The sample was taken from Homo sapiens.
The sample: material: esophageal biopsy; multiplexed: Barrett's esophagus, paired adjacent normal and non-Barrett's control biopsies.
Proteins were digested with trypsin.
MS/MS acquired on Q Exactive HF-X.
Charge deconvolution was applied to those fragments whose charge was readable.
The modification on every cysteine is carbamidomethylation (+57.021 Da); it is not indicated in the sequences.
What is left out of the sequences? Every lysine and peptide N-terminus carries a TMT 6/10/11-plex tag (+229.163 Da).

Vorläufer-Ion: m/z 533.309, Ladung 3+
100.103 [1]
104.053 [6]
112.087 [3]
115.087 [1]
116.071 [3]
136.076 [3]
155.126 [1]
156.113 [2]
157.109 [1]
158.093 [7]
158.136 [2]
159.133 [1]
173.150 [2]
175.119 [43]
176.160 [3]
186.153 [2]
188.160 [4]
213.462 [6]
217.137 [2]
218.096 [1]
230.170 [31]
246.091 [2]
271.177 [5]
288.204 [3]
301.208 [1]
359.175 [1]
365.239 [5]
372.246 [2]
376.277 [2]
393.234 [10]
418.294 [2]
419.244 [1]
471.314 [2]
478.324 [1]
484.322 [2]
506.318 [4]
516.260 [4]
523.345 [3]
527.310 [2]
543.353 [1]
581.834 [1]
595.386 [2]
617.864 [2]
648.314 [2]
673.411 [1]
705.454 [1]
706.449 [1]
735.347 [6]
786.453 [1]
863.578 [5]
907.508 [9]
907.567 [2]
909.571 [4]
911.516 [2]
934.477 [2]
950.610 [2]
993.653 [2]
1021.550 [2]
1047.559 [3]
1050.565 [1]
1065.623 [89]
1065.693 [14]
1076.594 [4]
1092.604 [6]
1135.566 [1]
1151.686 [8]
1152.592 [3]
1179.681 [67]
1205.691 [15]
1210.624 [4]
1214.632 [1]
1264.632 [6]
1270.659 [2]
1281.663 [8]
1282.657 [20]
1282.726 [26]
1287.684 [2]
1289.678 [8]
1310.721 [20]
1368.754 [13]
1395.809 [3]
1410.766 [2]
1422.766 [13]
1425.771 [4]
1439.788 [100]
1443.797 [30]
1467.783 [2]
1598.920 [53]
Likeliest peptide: YLKSDNMIR 0.99
Theoretical neutral mass: 1596.9063 Da; Intensity explained: 39%; Bond coverage: 7 of 8; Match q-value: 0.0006; From protein: Protein-glutamine gamma-glutamyltransferase E (TGM3, Q08188); Position in protein: 563-571; Precursor neutral mass: 1596.905 Da; Residues the ladder does not order: D5-N6
Peak labels:
104.053 → immonium M
112.087 → immonium R-NH3
136.076 → immonium Y
157.109 → y1-H2O
158.093 → y1-NH3
175.119 → y1
218.096 → int NM-CO
230.170 → intact tag
246.091 → int NM
271.177 → y2-NH3
288.204 → y2
359.175 → y6-H2O++
365.239 → a1
393.234 → b1
419.244 → y3
478.324 → a2
506.318 → b2
516.260 → y4-NH3
527.310 → prec-H2O+++
581.834 → b6-NH3++
648.314 → y5
673.411 → int LKSD
735.347 → y6
863.578 → b3
950.610 → b4
1092.604 → y7
1151.686 → a6
1179.681 → b6
1205.691 → y8
1282.726 → a7
1310.721 → b7